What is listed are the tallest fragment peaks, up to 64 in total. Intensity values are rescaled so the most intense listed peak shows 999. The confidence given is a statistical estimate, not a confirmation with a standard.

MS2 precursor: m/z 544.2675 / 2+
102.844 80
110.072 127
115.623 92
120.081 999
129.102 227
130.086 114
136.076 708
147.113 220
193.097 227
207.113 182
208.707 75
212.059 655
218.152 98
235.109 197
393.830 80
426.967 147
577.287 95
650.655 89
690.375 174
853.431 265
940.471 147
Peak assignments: {"147.113": "y1 +K", "218.152": "y2 +A", "577.287": "y5 +EET", "690.375": "y6 +I", "853.431": "y7 +Y", "940.471": "y8 +S", "235.109": "b2 +FS", "129.102": "y1-H2O", "130.086": "y1-NH3", "207.113": "a2", "120.081": "immonium F", "136.076": "immonium Y"}
Putative peptide: FSYIEETAK
Confidence in the match: 0.99
Modifications: none
Molecular formula: C50H74N10O17
Explained intensity: 69%
Bonds covered: 6 of 8
Species: Bacillus subtilis
Observed mass: 1086.520 Da

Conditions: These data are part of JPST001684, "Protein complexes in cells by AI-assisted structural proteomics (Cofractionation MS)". Source organism: Bacillus subtilis subsp. subtilis str. 168. Digestion: trypsin. Spectrometer: Q Exactive.